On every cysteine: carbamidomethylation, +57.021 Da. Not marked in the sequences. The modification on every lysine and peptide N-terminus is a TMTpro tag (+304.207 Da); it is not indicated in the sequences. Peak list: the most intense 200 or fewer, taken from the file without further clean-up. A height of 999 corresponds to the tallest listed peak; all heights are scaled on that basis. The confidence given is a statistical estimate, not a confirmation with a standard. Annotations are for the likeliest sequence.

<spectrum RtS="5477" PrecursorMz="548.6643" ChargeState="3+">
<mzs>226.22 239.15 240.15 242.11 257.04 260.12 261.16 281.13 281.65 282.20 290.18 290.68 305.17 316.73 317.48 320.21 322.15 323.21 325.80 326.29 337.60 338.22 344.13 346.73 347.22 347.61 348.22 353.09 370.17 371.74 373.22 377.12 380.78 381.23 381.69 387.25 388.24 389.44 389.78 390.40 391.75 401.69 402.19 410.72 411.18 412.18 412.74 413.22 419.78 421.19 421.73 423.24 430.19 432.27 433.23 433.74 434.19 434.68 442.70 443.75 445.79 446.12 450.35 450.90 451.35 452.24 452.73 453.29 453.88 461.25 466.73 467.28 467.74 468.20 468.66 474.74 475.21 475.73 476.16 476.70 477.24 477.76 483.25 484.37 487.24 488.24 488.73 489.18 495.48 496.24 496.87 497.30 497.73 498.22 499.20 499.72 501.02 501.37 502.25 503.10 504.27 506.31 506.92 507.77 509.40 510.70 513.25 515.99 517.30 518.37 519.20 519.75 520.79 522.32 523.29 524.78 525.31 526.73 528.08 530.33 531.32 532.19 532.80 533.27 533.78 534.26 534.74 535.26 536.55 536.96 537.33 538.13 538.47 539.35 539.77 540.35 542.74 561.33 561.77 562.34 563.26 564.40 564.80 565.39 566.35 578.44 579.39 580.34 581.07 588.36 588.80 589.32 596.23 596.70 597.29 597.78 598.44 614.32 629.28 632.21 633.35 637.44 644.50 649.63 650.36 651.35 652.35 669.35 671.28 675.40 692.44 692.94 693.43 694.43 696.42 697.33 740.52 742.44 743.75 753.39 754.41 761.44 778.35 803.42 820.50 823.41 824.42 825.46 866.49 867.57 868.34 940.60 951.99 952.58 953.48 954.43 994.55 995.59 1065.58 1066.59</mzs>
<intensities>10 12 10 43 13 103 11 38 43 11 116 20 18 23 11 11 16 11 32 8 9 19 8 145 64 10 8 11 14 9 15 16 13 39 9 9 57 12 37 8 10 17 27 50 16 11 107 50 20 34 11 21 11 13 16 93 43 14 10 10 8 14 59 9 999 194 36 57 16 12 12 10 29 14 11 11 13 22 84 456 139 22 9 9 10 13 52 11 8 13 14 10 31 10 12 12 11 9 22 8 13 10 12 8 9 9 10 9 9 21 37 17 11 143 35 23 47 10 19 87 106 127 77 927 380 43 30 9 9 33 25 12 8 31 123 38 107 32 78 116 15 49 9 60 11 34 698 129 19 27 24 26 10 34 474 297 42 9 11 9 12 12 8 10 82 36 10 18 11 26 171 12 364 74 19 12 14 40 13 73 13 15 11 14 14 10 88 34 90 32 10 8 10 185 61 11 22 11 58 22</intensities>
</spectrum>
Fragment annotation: y1 +K at 451.35; y2 +Q at 579.39; y2++ at 290.18; y3 +L at 692.44; y3++ at 346.73; y5++ +MQ at 476.16; y6++ +Q at 540.35; b2 +FL at 565.39; b3 +Q at 693.43; b4 +M at 824.42; b4++ at 412.74; b5 +Q at 952.58; b5++ at 477.24; b6 +L at 1065.58; b6++ at 533.27; b7++ +Q at 597.78; y2-H2O at 561.33; y2-NH3 at 562.34; p-H2O+++ at 542.74; y2-NH3 iso1 at 563.26; b2 iso1 at 566.35; y2 iso1 at 580.34; b3 iso1 at 694.43; b4 iso1 at 825.46; b5 iso1 at 953.48; b6 iso1 at 1066.59
Best match: FLQMQLQK
Conf.: 99%
Mods: only the fixed ones
Chemical formula: C63[13C]14H128N14[15N]4O18S
Calculated monoisotopic mass: 1642.9726 Da
Error: -0.9 ppm
Matched intensity: 47%
Bonds covered: 6 of 7
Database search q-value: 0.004
Protein match: Kelch-like ECH-associated protein 1 (KEAP1, Q14145)
Protein positions: 280-287
Measured neutral mass: 1642.971 Da
Termini: one end was not made by the enzyme
Stretches of unproven order: F1-L2

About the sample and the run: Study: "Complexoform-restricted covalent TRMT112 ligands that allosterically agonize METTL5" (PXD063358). Sample: Homo sapiens. Sample conditions: strain: Ramos; material: cells; extract: streptavidin enrichment of probe-labelled proteins (protein-directed ABPP); method: TMT multiplex, MS3, Orbitrap; multiplexed conditions: DMSO or competitors FWG-1A, FWG-1B, FWG-2A, FWG-2B (50 µM, 3 h) followed by alkyne probes FWG-3A, FWG-3B, FWG-4A, FWG-4B (10 µM, 1 h); fraction: 01. The peptides result from digestion with trypsin. Precursors were fragmented using CID. MS2 resolution: low (0.5 m/z tolerance).